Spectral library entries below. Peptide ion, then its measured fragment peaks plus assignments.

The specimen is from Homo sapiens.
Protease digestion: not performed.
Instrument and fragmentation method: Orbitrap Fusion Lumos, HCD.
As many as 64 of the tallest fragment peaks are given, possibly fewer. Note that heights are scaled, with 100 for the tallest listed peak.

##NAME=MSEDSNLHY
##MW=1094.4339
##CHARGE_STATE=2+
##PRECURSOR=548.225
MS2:
110.071=15 (imm H);
120.081=3;
129.102=9;
136.076=12 (imm Y);
146.063=17;
165.055=4;
166.053=5;
171.076=4;
182.081=12 (y1);
189.087=6 (internal SE-CO);
191.085=36 (a2);
199.072=5 (internal SE-H2O);
201.069=7 (b2-H2O);
201.087=3;
201.123=3;
209.092=2;
213.087=7;
215.103=7;
217.082=7 (internal SE);
219.080=23 (b2);
223.155=4 (internal LH-CO);
231.097=3;
251.102=3;
251.151=8 (internal LH);
301.130=3 (y2-H2O);
319.140=49 (y2);
330.112=9 (b3-H2O);
332.109=4 (internal SED);
383.193=2;
424.230=2;
432.223=7 (y3);
452.226=3 (internal SNLH);
458.238=3;
467.242=6;
472.277=3;
473.699=3 (y8-H2O^2);
505.258=7;
516.798=3;
539.255=4;
546.268=5 (y4);
553.261=6;
567.253=6;
628.257=3;
633.300=19 (y5);
646.267=4;
668.298=5;
678.283=3;
696.295=11;
722.396=4;
730.315=4 (y6-H2O);
731.308=3;
748.327=39 (y6);
755.332=7;
765.316=3;
766.307=3;
783.327=18;
801.336=2;
859.358=12 (y7-H2O);
877.369=46 (y7);
928.383=2;
946.391=13 (y8-H2O);
948.375=2;
964.401=100 (y8);
974.390=5
Assignment confidence: 0.99

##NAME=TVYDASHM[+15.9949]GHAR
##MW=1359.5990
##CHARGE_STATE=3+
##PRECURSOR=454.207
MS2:
110.071=8 (imm H);
128.107=4;
129.102=12;
136.076=12 (imm Y);
147.076=4;
173.129=100 (a2);
175.119=7 (y1);
201.123=21 (b2);
229.118=4;
251.103=4 (internal YD-CO);
279.098=11 (internal YD);
308.153=3;
330.669=7 (y6-CH4SO^2);
350.135=5 (internal YDA);
353.162=8;
362.669=12 (y6^2);
374.185=5 (y7-CH4SO^2);
378.885=4;
397.179=3 (y7-H2O^2);
406.186=7 (y7^2);
406.230=5;
409.704=13 (y8-CH4SO^2);
421.899=6;
437.274=4;
439.914=3;
440.236=15 (y4);
441.704=15 (y8^2);
443.243=6;
449.246=10;
467.219=16 (y9-CH4SO^2);
490.707=3 (y9-NH3^2);
494.787=5;
499.217=15 (y9^2);
523.274=14 (y5-CH4SO);
539.743=4;
546.231=4;
548.750=43 (y10-CH4SO^2);
550.304=9;
551.331=6;
556.944=3;
557.276=4;
559.309=11;
567.822=17;
571.741=4 (y10-H2O^2);
574.224=3;
575.951=9;
580.749=46 (y10^2);
587.272=7 (y5);
608.845=9;
613.317=3;
616.804=20;
617.849=9;
623.339=5;
623.830=6;
628.352=3;
632.344=30;
660.334=8 (y6-CH4SO);
705.318=6;
724.332=7 (y6);
747.366=6 (y7-CH4SO);
811.360=4 (y7);
818.400=4 (y8-CH4SO);
882.400=4 (y8);
997.425=3 (y9)
Assignment confidence: 0.99

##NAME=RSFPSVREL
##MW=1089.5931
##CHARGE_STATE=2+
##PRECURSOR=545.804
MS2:
110.071=4;
115.087=3;
120.081=9 (imm F);
129.102=16;
132.102=5 (y1);
136.076=6;
157.109=5;
166.053=12;
166.086=6;
169.097=3;
173.128=3;
175.119=4;
178.213=3;
185.092=4;
201.123=5;
202.107=3;
227.114=3 (b2-NH3);
233.131=10;
243.134=6 (y2-H2O);
251.150=4;
261.125=4;
267.101=11;
285.134=6;
301.130=5;
320.128=4;
391.209=6 (b3);
397.208=4;
398.220=3;
400.220=6 (y3-NH3);
414.213=2;
415.219=3;
415.735=14 (b7^2);
424.740=5;
428.276=3;
457.740=2;
466.259=6;
466.744=5;
471.743=3 (b8-NH3^2);
480.256=13 (b8^2);
487.781=8;
489.262=100;
516.281=7;
530.799=4;
536.799=14 (prec-H2O^2);
537.291=70 (prec-NH3^2);
575.293=6 (b5);
597.315=4;
646.368=4 (a6);
666.405=8;
674.363=10 (b6);
700.399=9 (y6);
715.413=4;
726.357=8;
789.465=6;
813.438=9 (b7-NH3);
825.426=5;
829.469=11;
847.471=7 (y7);
854.428=6;
908.465=3;
925.458=6;
934.499=17 (y8);
942.481=5 (b8-NH3);
1031.553=13
Assignment confidence: 0.99

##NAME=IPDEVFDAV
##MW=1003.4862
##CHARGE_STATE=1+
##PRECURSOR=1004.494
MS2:
120.081=5 (imm F);
181.097=6;
183.149=11 (a2);
185.092=4;
201.123=3;
211.144=11 (b2);
213.087=31;
215.139=4;
229.118=4;
245.077=9;
245.095=12;
263.102=12;
298.176=3 (a3);
308.161=4;
310.140=3;
314.134=8;
322.176=5;
326.135=4 (internal DEV-H2O);
326.171=16 (b3);
328.133=4;
334.140=8 (internal FDA);
342.129=94 (internal PDE);
344.145=13 (internal DEV);
359.156=4;
362.170=7 (internal VFD);
387.204=3;
395.193=8;
409.208=4;
413.202=29;
423.184=8;
427.219=19 (a4);
433.210=6 (y4-H2O);
437.204=7 (b4-H2O);
441.197=100 (internal PDEV);
455.214=75 (b4);
473.204=4;
489.197=4;
491.214=5 (internal DEVF);
509.261=3;
524.291=3;
526.287=54 (a5);
536.273=5 (b5-H2O);
554.282=39 (b5);
557.260=6;
560.271=22;
570.257=4;
580.297=5;
587.286=4;
588.266=27 (internal PDEVF);
627.265=4;
656.333=4;
657.290=7;
673.356=15 (a6);
685.281=7;
701.351=8 (b6);
703.294=30 (internal PDEVFD);
746.336=6;
756.321=4;
774.329=14;
816.379=31 (b7);
859.420=4 (a8);
887.410=6 (b8);
891.406=14 (y8);
940.526=4
Assignment confidence: 0.99

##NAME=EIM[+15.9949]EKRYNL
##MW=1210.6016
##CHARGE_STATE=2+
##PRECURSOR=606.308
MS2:
129.102=12;
136.062=7;
136.076=13 (imm Y);
182.081=5;
197.128=14;
215.139=50 (a2);
225.124=5 (b2-H2O);
243.134=10 (b2);
246.145=4 (y2);
277.085=4 (internal M[+15.9949]E);
293.113=15;
308.160=4;
312.050=5;
320.704=4;
356.223=3;
361.706=6;
370.220=5;
372.158=14 (b3-H2O);
390.169=4 (b3);
428.703=5;
437.753=6;
444.233=3;
444.733=4;
451.752=7;
453.246=22 (y7-CH4SO^2);
458.229=7;
485.244=28 (y7^2);
491.244=5;
499.758=5;
500.250=9;
502.275=9;
508.762=21;
509.794=7;
516.273=23;
517.767=12;
522.750=9;
523.246=3;
525.278=50;
531.754=7 (b8-H2O^2);
532.249=11 (b8-NH3^2);
540.761=27 (b8^2);
541.754=3;
541.787=10 (y8^2);
549.766=23;
556.298=4;
556.792=8;
565.305=100 (y4);
574.309=66 (prec-CH4SO^2);
588.794=5;
597.303=55 (prec-H2O^2);
651.368=6;
693.405=28 (y5);
722.406=16;
805.424=4 (y6-NH3);
822.447=33 (y6);
872.445=5;
885.470=11;
888.462=4;
905.484=34 (y7-CH4SO);
939.477=3;
952.464=5 (y7-NH3);
969.482=28 (y7);
1014.510=4;
1153.563=5
Assignment confidence: 0.99